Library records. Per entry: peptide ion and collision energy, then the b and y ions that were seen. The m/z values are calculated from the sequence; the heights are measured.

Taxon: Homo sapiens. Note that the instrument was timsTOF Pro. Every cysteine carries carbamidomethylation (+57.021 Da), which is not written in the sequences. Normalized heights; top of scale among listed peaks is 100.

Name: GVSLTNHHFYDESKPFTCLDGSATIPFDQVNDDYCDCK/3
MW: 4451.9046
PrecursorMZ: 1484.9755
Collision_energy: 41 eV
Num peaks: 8
307.143 21 y2
422.170 19 y3
745.264 21 y5
1089.361 46 y8
1175.034 83 b20++
1188.430 100 y9
1483.636 88 y25++
1487.655 46 b13

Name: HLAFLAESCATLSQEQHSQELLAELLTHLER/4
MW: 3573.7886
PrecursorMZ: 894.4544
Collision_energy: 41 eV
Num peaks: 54
251.150 48 b2
304.162 63 y2
322.187 23 b3
328.180 68 y5++
384.722 27 y6++
391.713 30 b7++
417.246 70 y3
435.229 21 b8++
441.264 16 y7++
469.256 37 b4
505.785 19 y8++
541.304 58 y9++
550.763 22 b10++
554.305 49 y4
582.340 44 b5
597.846 26 y10++
601.287 46 b11++
653.377 45 b6
654.388 21 y11++
655.352 100 y5
657.829 26 b12++
701.345 39 b13++
768.436 36 y6
782.420 31 b7
826.454 52 y14++
869.452 26 b8
881.520 58 y7
893.925 12 b16++
894.984 51 y15++
959.013 21 y16++
962.455 14 b17++
1005.971 12 b18++
1010.563 45 y8
1023.534 12 y17++
1029.482 14 b9
1070.000 12 b19++
1081.600 48 y9
1087.564 13 y18++
1100.519 29 b10
1131.080 73 y19++
1134.521 85 b20++
1187.622 23 y20++
1191.063 25 b21++
1194.684 20 y10
1201.567 13 b11
1238.146 23 y21++
1247.605 24 b22++
1273.664 6 y22++
1283.124 5 b23++
1347.645 39 b24++
1353.679 14 y23++
1397.195 6 y24++
1404.187 29 b25++
1461.717 6 y25++

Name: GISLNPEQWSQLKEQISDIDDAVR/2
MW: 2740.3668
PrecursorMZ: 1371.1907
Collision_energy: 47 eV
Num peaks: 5
345.224 56 y3
460.251 26 y4
575.278 19 y5
688.362 39 y6
711.367 100 b7

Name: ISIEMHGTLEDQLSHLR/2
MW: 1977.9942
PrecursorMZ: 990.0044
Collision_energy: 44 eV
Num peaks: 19
288.203 75 y2
425.262 64 y3
443.250 54 b4
512.294 93 y4
574.291 40 b5
625.378 60 y5
711.349 71 b6
753.437 46 y6
768.371 53 b7
868.464 33 y7
869.419 68 b8
982.503 57 b9
997.506 100 y8
1110.590 60 y9
1211.638 14 y10
1268.659 47 y11
1354.631 29 b12
1405.718 89 y12
1536.759 53 y13